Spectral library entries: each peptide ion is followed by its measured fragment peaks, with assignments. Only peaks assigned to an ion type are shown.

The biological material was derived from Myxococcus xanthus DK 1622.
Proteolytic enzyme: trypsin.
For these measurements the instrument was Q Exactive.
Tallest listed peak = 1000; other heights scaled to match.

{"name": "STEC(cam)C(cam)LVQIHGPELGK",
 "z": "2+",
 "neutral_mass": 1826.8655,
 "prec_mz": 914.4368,
 "mz": [600.337,737.393,1077.605,204.134,978.542,850.479,1350.718,1190.692,961.518,129.102,300.118,171.076,317.218,543.317,434.153,147.113,1510.750,130.086,189.087,755.876,905.932,719.382,751.275,133.043,478.162,638.189,1624.739,290.081,321.068,1228.545,850.341,820.399,161.092,284.123,733.259,811.399],
 "y": [1000,903,699,593,553,434,427,339,331,307,305,291,274,272,248,221,181,175,174,174,167,167,161,160,151,135,135,130,129,120,103,79,72,72,65,63],
 "label": ["y6","y7","y10","y2","y9","y8","y12","y11","y9-NH3","y1-H2O","b3-H2O","b2-H2O","y3","y5","internal C(cam)C(cam)L","y1","y13","y1-NH3","b2","y13++","precursor-NH3++","y7-H2O","b6","C(cam) immonium","b4","b5","b14","internal EC(cam)","internal C(cam)C(cam)","b10","b7","y14++","a2","internal GPE","b6-H2O","y14-H2O++"]}
Confidence in the match: 0.99

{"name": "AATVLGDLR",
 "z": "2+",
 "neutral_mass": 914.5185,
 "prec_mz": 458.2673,
 "mz": [288.203,573.336,173.129,86.097,72.082,460.252,115.087,226.119,143.082,175.119,244.129,672.404,201.123,74.061,773.452,325.187,183.113,271.176,173.093,343.198,158.093,185.165,213.160,155.082,315.203,413.743,286.140,403.230,112.087,287.173],
 "y": [1000,736,427,424,392,331,321,303,274,230,227,189,177,165,161,153,101,56,44,42,42,39,35,34,33,33,33,32,28,25],
 "label": ["y2","y5","internal TV-CO","L/I immonium","V immonium","y4","a2","b3-H2O","b2","y1","b3","y6","internal TV","T immonium","y7","b4-H2O","internal TV-H2O","y2-NH3","internal AT","b4","y1-NH3","internal VL-CO","internal VL","internal AT-H2O","a4","y8-H2O++","internal LGD","y3","R-NH3 immonium","y5++"]}
Confidence in the match: 0.99

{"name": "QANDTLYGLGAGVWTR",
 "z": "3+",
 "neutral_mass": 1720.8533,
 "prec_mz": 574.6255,
 "mz": [746.394,618.335,462.246,916.503,689.373,643.304,863.387,625.293,845.379,276.166,561.315,859.477,445.218,228.135,626.280,513.192,1079.568,530.218,512.208,450.242,429.172,259.140,411.163],
 "y": [1000,616,329,265,241,145,134,117,99,94,89,86,78,76,74,70,59,57,53,51,47,46,39],
 "label": ["y7","y5","y3","y9","y6","b6","b8","b6-H2O","b8-H2O","y2","y4","y8","y3-NH3","internal GLG","b6-NH3","b5-NH3","y10","b5","b5-H2O","y9-NH3++","b4","y2-NH3","b4-H2O"]}
Confidence in the match: 0.99

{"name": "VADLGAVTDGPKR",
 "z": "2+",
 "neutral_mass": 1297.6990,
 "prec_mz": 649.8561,
 "mz": [286.140,900.490,457.289,772.430,673.363,171.113,143.118,175.119,1128.589,843.471,507.289,564.801,201.123,450.748,600.319,1013.568,357.176,572.314,527.283,226.154,242.148,456.247,229.118],
 "y": [1000,717,495,377,291,265,240,226,210,172,142,135,122,119,110,100,99,98,40,39,38,32,31],
 "label": ["b3","y9","y4","y7","y6","b2","a2","y1","y11","y8","y10++","y11++","internal VT","y9++","y12++","y10","internal ADLG","y5","b6","internal PK","internal LGA","b5","internal DL"]}
Confidence in the match: 0.99

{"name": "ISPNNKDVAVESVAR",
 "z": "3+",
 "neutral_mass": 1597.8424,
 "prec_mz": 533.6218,
 "mz": [561.299,175.119,173.129,432.256,201.124,731.408,660.371,699.870,945.502,651.339,212.102,143.118,743.389,171.113,830.473,246.155,158.092,691.360,594.320,543.288,345.225,240.134,668.336,326.146,258.145,229.130,939.489],
 "y": [1000,782,719,661,603,528,510,438,337,248,236,235,229,220,188,172,145,144,132,131,125,111,109,106,106,105,105],
 "label": ["y5","y1","a2","y4","b2","y7","y6","y13++","y9","y12++","internal PN","internal VA-CO","y14++","internal VA","y8","y2","y1-NH3","y13-NH3++","y11++","y5-H2O","y3","internal SVA-H2O","internal PNNKDV","internal PNN","internal SVA","y2-NH3","b9"]}
Confidence in the match: 0.99

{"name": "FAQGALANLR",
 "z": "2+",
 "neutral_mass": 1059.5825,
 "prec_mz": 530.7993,
 "mz": [120.081,714.425,101.071,86.097,191.118,473.283,586.367,84.045,842.482,219.113,175.119,657.404,825.458,402.245,200.103,913.519,257.124,186.087,347.172,288.203,385.220,456.258,158.093,242.150,271.176,293.688,112.087,404.190,228.134,896.486],
 "y": [1000,705,601,481,461,342,256,236,222,218,193,154,152,134,86,77,74,64,60,51,49,29,28,27,27,26,25,23,15,13],
 "label": ["F immonium","y7","Q immonium","L/I immonium","a2","y4","y5","Q-NH3 immonium","y8","b2","y1","y6","y8-NH3","y3","internal AQ","y9","internal AQG","internal QG","b3","y2","y3-NH3","y4-NH3","y1-NH3","internal GAL","y2-NH3","y5++","R-NH3 immonium","b4","internal NL","y9-NH3"]}
Confidence in the match: 0.99